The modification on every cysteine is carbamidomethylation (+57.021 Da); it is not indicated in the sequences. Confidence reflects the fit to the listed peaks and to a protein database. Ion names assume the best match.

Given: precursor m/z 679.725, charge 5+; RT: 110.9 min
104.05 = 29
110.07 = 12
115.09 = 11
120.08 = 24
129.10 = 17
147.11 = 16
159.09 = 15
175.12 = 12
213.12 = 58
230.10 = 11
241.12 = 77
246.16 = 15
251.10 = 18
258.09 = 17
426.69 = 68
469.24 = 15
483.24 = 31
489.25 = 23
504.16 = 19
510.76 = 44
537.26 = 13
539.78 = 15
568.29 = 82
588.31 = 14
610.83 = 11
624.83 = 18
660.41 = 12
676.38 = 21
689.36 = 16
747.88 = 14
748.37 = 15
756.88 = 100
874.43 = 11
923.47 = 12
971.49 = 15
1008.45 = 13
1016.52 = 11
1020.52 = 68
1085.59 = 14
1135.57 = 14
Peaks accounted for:
* 175.12 = y1
* 246.16 = y2
* 489.25 = y4
* 588.31 = y5
* 689.36 = y6
* 756.88 = y14++
* 1008.45 = y18++
* 537.26 = b5
* 426.69 = b7++
* 483.24 = b8++
* 539.78 = b9++
* 1135.57 = b10
* 568.29 = b10++
* 624.83 = b11++
* 747.88 = y14-H2O++
* 748.37 = y14-NH3++
* 230.10 = internal PC-CO
* 258.09 = internal PC
* 504.16 = internal PCMD
* 104.05 = imm M
* 110.07 = imm H
* 159.09 = imm W
Call: RGEGHWEILGIMPCMDPPRDDTAATVNEAR
Probability: 90%
Elemental formula: C142H224N44O47S3
Explained intensity: 56%
Backbone bonds with an ion: 13 of 29
Neutral mass: 3393.589 Da

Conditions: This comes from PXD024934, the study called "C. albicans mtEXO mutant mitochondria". Biological source: Candida albicans. The proteins had been digested by trypsin. Measured on LTQ Orbitrap Elite (HCD).